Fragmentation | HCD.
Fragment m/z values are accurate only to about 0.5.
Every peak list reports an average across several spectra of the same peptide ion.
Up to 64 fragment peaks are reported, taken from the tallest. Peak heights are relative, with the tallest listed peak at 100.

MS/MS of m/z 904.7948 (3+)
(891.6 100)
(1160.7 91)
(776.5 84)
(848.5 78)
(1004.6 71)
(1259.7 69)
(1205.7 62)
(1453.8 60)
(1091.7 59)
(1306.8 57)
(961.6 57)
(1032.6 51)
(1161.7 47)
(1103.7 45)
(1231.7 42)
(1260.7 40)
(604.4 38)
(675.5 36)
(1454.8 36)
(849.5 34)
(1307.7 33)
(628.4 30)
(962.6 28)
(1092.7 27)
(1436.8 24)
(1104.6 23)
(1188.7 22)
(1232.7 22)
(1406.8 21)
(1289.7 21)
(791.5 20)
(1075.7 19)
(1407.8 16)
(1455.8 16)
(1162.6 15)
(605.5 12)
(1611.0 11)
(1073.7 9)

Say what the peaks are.
- y5, 604.4
- y6, 675.5
- y7, 776.5
- y8, 891.6
- y9, 1004.6
- y10, 1091.7
- y11, 1205.7
- y12, 1306.8
- y13, 1453.8
- b6, 628.4
- b7, 791.5
- b8, 848.5
- b10, 1032.6
- b11, 1103.7
- b12, 1160.7
- b13, 1259.7
- b14, 1406.8
- y10-H2O, 1073.7
- y11-NH3, 1188.7
- y12-NH3, 1289.7
- y13-NH3, 1436.8
- a11, 1075.7
- b9 or y19++, 961.6
- y5 M+1, 605.5
- b8 M+1, 849.5
- y10 M+1, 1092.7
- b11 M+1, 1104.6
- b12 M+1, 1161.7
- b13 M+1, 1260.7
- y12 M+1, 1307.7
- b14 M+1, 1407.8
- y13 M+1, 1454.8

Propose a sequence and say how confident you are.
RANASQYGLAAGVFTNSLDTANTLTR
ID confidence: confident, 99%
Other contenders: -